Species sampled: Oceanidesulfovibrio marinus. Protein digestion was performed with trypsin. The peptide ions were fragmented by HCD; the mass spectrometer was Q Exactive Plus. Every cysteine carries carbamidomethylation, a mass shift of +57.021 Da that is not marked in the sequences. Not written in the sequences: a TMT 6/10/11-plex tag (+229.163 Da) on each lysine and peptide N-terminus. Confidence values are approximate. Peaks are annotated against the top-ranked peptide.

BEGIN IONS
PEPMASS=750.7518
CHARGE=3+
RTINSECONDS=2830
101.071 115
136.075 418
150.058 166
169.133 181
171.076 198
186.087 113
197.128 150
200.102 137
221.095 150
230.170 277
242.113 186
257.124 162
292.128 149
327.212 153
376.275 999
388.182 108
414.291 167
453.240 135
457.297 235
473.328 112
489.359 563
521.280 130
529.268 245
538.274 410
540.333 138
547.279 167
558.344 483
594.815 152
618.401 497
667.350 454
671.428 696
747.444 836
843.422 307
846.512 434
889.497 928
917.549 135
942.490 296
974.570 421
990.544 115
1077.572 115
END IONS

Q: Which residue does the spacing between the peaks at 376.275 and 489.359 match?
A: Gap 113.084: leucine or isoleucine (L/I), residue mass 113.084.

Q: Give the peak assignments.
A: 101.071 -> immonium Q | 186.087 -> int QG | 200.102 -> int AQ | 230.170 -> whole tag | 257.124 -> int AQG | 376.275 -> y1 | 388.182 -> int TSAQ | 457.297 -> b3 | 489.359 -> y2 | 540.333 -> b4-H2O | 558.344 -> b4 | 618.401 -> y3 | 671.428 -> b5 | 747.444 -> y4 | 846.512 -> y5 | 889.497 -> b6 | 917.549 -> y6 | 974.570 -> y7 | 990.544 -> b7 | 1077.572 -> b8

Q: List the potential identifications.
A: GAVTLW(diox)TSAQGAVEELK [90%]

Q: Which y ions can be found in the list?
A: y1, y2, y3, y4, y5, y6 and y7.

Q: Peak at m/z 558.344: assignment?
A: At m/z 558.344 the ion is b4, which denotes the first 4 residues (GAVT), charge 1+.

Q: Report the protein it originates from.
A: YtxH domain-containing protein (DQK91_01185, A0A6P1ZMK9), residues 87 to 103.